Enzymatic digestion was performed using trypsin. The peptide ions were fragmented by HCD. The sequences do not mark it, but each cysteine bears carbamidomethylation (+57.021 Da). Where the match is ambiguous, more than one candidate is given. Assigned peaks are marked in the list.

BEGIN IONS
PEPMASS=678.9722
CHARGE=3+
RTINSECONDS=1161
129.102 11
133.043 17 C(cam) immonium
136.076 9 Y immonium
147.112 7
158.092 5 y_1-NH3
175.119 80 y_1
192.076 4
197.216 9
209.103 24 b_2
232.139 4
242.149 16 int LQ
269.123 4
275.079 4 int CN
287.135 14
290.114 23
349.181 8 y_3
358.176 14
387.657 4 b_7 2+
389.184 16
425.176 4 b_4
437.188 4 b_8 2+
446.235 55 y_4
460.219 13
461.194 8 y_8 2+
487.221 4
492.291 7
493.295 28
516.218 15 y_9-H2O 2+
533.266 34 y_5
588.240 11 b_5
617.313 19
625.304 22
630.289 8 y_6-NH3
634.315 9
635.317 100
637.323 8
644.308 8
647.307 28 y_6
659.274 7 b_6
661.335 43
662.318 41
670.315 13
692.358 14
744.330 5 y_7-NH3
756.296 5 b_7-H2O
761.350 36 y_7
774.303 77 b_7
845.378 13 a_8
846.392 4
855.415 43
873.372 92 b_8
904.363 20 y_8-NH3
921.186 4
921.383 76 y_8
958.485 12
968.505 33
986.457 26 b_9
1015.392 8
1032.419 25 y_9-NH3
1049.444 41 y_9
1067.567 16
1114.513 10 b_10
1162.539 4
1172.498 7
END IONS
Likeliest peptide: AHSEYADVLQCNNSPSSR
Est. probability: 0.99
Runners-up: nothing close
PTMs: only the fixed ones; Molecular formula: C82H127N27O32S; Calculated monoisotopic mass: 2033.8861 Da; Error: +4.2 ppm; Matched intensity: 58%; Backbone bonds with an ion: 14 of 17; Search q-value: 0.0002; Order not shown by the fragments: A1-H2, S3-E4
Probable co-eluting peptide: AAM[+15.9949]VLYSNSASVK/2 at m/z 678.85, with y_1 147.112, b_3 290.114, b_4 389.184, y_7 692.358, y_8 855.415, y_9 968.505, y_10 1067.567